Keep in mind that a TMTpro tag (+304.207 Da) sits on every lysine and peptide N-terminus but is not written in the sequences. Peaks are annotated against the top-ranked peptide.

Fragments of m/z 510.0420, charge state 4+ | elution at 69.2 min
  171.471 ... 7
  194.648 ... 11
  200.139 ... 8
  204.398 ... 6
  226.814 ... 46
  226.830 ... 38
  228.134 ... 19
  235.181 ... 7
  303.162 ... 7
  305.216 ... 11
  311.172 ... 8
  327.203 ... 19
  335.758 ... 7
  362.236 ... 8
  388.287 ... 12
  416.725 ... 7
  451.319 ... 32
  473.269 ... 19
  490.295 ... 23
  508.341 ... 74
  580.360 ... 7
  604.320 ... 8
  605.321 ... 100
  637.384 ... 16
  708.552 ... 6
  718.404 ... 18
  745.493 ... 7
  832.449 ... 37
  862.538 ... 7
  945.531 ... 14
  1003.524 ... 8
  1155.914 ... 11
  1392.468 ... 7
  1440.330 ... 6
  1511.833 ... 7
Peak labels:
y1 +K	451.319
y2 +G	508.341
y3 +E	637.384
b1 +G	362.236
b2 +Q	490.295
b3 +D	605.321
b4 +I	718.404
b5 +N	832.449
b6 +L	945.531
b2-17	473.269
int IN-28	200.139
int IN	228.134
int NLV	327.203
intact tag	305.216
Candidates, best first: {"GQDINLVLNEEGK": "secure, 99%"}
Chemical formula: C76[13C]14H151N19[15N]4O29
Monoisotopic mass: 2036.1399 Da
Bonds covered: 9 of 12
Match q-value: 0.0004
Protein match: Uncharacterized protein (Bd2058, Q6MLF3)
Location: 361-373
Protein's organism: Bdellovibrio bacteriovorus
Neutral mass: 2036.139 Da

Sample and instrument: Derived from Bdellovibrio bacteriovorus HD100. Conditions of this sample: strain: HD100 and K-12 MG1655; material: cell pellet; genotype: wild type; medium: Ca/HEPES buffer. Digestion of the proteins employed trypsin. Instrument for these spectra: Orbitrap Fusion Lumos.